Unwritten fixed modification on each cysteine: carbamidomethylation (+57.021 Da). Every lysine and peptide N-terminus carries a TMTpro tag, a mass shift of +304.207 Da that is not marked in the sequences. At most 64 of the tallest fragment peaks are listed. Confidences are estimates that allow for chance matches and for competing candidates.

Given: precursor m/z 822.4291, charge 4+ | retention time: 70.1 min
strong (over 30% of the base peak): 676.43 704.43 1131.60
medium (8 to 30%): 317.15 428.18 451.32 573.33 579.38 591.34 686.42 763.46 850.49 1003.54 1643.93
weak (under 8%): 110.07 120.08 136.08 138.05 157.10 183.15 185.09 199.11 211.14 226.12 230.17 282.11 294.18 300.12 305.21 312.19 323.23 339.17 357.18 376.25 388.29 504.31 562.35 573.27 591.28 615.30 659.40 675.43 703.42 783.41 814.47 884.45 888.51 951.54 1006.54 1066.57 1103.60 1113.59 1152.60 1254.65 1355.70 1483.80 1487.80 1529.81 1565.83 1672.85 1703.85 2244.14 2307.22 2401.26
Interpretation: AQSLPSDQPTGTFSPLTTSDTSSPQK, 99%
Formula: C129[13C]14H230N32[15N]4O51 | Calculated monoisotopic mass: 3285.6862 Da | Backbone bonds with an ion: 17 of 25 | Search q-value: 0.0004 | From protein: non-specific serine/threonine protein kinase (Pak6, A0ABK0LCF1) | Taxon: Rattus norvegicus | Order not fixed by the main ion series: P5-S6, P9-S14, P15-L16, T18-S19
Interpreted peaks: {"F immonium": 120.08, "internal PS-CO": 157.10, "internal LP-CO": 183.15, "internal PS": 185.09, "internal PT": 199.11, "internal LP": 211.14, "internal QP": 226.12, "internal PSD-H2O": 282.11, "internal PLT-H2O": 294.18, "internal PSD": 300.12, "whole tag": 305.21, "internal PLT": 312.19, "internal PTGT": 357.18, "b1": 376.25, "internal PSDQ": 428.18, "y1": 451.32, "b2": 504.31, "y2-NH3": 562.35, "b3-H2O": 573.33, "y2": 579.38, "internal PTGTFS": 591.28, "b3": 591.34, "internal PLTTSD": 615.30, "y3-NH3": 659.40, "y3": 676.43, "b4-H2O": 686.42, "b4": 704.43, "y4": 763.46, "y5": 850.49, "b6": 888.51, "y6": 951.54, "b7": 1003.54, "y7": 1066.57, "a8": 1103.60, "b8-H2O": 1113.59, "b8": 1131.60, "y9": 1254.65, "y10": 1355.70, "y12": 1565.83, "b14-H2O": 1703.85}

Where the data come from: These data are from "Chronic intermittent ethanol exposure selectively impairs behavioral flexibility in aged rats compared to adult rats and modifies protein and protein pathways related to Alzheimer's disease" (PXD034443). Organism: Rattus norvegicus. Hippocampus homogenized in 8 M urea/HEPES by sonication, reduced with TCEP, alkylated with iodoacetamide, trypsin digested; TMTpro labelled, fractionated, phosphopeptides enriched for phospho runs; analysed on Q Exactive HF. The sample: material: hippocampus; time: young adult (8 weeks old at start); tmt mix: ethanol gavage and water gavage rats; fraction: 23. The enzyme used for digestion was trypsin. Measurements were performed with Q Exactive HF as the instrument.